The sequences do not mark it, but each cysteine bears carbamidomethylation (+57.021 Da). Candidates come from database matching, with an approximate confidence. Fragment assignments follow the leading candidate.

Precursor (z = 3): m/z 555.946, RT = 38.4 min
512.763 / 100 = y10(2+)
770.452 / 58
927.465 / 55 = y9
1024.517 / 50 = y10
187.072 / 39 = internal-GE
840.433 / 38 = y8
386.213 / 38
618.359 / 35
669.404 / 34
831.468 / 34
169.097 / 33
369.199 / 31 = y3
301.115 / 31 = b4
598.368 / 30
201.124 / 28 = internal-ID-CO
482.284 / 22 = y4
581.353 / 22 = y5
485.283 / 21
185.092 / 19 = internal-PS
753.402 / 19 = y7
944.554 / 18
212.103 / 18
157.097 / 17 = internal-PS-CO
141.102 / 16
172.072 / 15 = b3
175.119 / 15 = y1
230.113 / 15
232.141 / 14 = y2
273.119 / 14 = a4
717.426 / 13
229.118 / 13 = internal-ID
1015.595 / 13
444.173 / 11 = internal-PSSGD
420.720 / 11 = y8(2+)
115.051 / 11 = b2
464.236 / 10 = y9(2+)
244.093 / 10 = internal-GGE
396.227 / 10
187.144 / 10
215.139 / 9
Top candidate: GGGEIDIPSSGDVIHGR
Estimated probability: 0.99
Mods: none | Formula: C69H112N22O26 | Calculated monoisotopic mass: 1664.8118 Da | Bond coverage: 12 of 16 | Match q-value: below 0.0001 | Observed mass: 1664.816 Da

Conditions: Proteins were digested with trypsin. MS2 fragmentation method: HCD.